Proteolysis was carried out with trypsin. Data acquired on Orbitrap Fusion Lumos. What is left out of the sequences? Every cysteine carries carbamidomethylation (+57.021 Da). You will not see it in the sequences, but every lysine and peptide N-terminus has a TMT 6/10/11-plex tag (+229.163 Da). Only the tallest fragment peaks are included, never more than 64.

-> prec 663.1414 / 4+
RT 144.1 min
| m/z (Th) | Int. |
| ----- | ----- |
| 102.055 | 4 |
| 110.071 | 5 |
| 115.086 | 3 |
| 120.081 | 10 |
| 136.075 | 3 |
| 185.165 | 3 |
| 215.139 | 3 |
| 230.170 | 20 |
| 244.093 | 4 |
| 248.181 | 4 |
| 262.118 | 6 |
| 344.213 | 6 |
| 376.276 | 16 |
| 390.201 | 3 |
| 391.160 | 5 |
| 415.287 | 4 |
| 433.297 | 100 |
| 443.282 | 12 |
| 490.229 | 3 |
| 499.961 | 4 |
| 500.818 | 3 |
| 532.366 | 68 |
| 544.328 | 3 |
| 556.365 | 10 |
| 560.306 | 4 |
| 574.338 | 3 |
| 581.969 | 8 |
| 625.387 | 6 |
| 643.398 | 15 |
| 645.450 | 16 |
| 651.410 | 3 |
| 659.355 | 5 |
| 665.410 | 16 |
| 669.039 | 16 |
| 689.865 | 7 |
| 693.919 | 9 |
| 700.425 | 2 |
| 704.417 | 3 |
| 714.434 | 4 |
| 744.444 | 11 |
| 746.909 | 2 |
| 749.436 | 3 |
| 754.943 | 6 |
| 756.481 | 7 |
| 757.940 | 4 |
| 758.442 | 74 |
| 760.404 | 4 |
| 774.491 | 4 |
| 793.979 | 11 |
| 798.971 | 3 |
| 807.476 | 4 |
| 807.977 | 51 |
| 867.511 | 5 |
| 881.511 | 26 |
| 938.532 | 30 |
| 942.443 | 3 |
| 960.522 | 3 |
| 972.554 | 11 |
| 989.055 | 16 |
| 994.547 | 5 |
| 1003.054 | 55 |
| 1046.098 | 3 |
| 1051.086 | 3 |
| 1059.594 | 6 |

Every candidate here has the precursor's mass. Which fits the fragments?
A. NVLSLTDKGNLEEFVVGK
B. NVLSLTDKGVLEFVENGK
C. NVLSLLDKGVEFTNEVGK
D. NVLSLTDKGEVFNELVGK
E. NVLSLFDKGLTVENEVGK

D = NVLSLTDKGEVFNELVGK.

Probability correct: 99%
Interpreted peaks: 102.06 is immonium E; 120.08 is immonium F; 215.14 is int LT; 230.17 is intact tag; 244.09 is int NE; 262.12 is int FN; 344.21 is b(1); 376.28 is y(1); 391.16 is int FNE; 415.29 is a(2); 433.30 is y(2); 443.28 is b(2); 490.23 is int EVFN; 532.37 is y(3); 544.33 is int KGE; 556.37 is b(3); 574.34 is int TDK; 625.39 is b(4)-H2O; 643.40 is b(4); 645.45 is y(4); 659.36 is int DKGE; 665.41 is b(8)++; 693.92 is b(9)++; 749.44 is b(10)-H2O++; 756.48 is b(5); 758.44 is b(10)++; 774.49 is y(5); 798.97 is b(11)-H2O++; 807.98 is b(11)++; 881.51 is b(12)++; 938.53 is b(13)++; 972.55 is b(7); 994.55 is b(14)-NH3++; 1003.05 is b(14)++; 1051.09 is b(15)-NH3++; 1059.59 is b(15)++